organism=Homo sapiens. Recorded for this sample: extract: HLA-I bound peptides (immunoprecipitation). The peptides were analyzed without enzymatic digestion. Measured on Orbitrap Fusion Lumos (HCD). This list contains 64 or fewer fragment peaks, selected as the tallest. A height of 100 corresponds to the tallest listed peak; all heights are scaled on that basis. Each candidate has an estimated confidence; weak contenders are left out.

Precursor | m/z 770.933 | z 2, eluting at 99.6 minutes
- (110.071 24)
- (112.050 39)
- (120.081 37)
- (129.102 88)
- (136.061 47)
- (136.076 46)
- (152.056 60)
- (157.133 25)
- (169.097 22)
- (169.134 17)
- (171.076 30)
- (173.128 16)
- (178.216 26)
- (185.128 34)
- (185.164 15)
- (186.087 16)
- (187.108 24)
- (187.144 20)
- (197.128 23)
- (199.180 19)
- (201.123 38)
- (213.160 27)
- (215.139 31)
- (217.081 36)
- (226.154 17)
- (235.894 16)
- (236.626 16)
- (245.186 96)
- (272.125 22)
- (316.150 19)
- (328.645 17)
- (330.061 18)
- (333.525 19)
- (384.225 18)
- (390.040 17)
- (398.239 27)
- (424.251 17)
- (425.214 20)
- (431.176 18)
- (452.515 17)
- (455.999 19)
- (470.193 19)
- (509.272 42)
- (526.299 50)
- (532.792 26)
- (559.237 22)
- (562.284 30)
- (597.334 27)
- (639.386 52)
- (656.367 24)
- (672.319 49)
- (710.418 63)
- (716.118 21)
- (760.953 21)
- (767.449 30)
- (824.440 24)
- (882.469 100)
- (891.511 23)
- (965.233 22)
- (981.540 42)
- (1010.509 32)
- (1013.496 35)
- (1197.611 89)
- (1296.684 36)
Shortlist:
1. AIQGGVLAGDVTDVLL 99%
Intensity explained: 35%
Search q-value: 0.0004
Protein: Stress-70 protein, mitochondrial (HSPA9, P38646)
Measured neutral mass: 1539.851 Da
Stretches of unproven order: A1-I2, Q3-V6, T12-D13
Explained peaks: b10 at 882.469; y2 at 245.186; b13 at 1197.611; b8 at 710.418; b7 at 639.386; b6 at 526.299; b11 at 981.540; b6-NH3 at 509.272; b14 at 1296.684; b2 at 185.128; b9 at 767.449; a2 at 157.133; internal GDV at 272.125; internal DVT at 316.150; internal DVTD at 431.176